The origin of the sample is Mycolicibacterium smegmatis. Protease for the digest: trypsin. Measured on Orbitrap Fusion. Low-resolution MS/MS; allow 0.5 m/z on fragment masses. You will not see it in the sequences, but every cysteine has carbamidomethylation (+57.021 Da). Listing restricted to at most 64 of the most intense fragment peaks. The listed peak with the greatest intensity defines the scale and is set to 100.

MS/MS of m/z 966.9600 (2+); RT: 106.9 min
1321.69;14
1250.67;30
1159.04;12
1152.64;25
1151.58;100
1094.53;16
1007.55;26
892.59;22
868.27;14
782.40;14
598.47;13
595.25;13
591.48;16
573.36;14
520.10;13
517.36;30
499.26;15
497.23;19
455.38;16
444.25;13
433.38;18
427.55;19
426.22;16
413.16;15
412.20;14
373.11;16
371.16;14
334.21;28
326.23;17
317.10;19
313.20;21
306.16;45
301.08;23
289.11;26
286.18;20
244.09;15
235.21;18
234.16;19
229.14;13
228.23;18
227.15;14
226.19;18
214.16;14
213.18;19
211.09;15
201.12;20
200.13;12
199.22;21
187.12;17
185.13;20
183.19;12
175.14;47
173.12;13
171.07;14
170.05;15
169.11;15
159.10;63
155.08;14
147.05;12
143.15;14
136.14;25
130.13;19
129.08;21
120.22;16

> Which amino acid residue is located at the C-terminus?
R = arginine.

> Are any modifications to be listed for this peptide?
The answer is no.

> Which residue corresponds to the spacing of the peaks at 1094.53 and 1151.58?
With a residue mass of 57.02, glycine (G) matches the gap of 57.05.

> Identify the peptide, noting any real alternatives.
WFYDAVGSDLFDQITR (near certain, 99%)

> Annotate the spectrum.
175.14 is y1, 517.36 is y4, 892.59 is y7, 1007.55 is y8, 1094.53 is y9, 1151.58 is y10, 1250.67 is y11, 1321.69 is y12, 334.21 is b2, 497.23 is b3, 782.40 is b6, 306.16 is a2, 120.22 is imm(F), 136.14 is imm(Y), 1152.64 is y10 13C

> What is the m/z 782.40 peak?
The identity of the m/z 782.40 peak is b6: the first 6 residues (WFYDAV), charge 1+.